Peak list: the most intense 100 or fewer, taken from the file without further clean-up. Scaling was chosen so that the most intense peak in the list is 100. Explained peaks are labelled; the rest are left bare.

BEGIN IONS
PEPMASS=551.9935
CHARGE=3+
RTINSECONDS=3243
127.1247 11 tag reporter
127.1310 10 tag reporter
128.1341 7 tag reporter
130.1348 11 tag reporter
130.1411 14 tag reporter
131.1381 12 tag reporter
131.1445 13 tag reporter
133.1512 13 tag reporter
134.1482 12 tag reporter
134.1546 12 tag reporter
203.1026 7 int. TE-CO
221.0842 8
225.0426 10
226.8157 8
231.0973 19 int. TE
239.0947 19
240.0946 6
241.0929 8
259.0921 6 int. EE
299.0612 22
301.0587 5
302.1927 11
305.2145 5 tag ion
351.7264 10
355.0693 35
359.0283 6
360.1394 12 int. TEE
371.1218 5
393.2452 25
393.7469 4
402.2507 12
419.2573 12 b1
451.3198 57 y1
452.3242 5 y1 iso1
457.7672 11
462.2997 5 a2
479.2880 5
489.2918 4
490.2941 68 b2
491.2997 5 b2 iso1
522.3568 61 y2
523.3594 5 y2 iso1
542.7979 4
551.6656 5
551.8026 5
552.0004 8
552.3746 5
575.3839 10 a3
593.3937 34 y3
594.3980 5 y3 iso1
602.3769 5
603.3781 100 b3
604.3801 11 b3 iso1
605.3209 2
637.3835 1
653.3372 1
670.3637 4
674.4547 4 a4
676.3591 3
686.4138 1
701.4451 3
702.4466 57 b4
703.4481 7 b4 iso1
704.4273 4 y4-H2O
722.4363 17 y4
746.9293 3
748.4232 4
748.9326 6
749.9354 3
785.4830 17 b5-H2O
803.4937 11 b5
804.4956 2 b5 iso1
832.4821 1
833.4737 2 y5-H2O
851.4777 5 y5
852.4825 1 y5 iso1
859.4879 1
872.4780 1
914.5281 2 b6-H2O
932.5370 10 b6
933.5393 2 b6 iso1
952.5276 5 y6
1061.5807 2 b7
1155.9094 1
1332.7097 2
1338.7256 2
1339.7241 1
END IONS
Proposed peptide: [TMTpro]-NALVTEEAAK[TMTpro] [very strong]
Molecular formula: C60[13C]14H126N14[15N]4O23
Theoretical neutral mass: 1652.9594 Da
Bond coverage: 9 of 9
From protein: histidine kinase (cheA, Q6MQA1)
Neutral mass: 1652.959 Da

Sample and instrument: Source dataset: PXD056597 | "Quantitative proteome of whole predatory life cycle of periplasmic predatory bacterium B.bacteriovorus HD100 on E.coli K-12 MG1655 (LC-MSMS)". The sample under study is from Bdellovibrio bacteriovorus HD100. Proteolysis: trypsin. Data acquired on Orbitrap Fusion Lumos.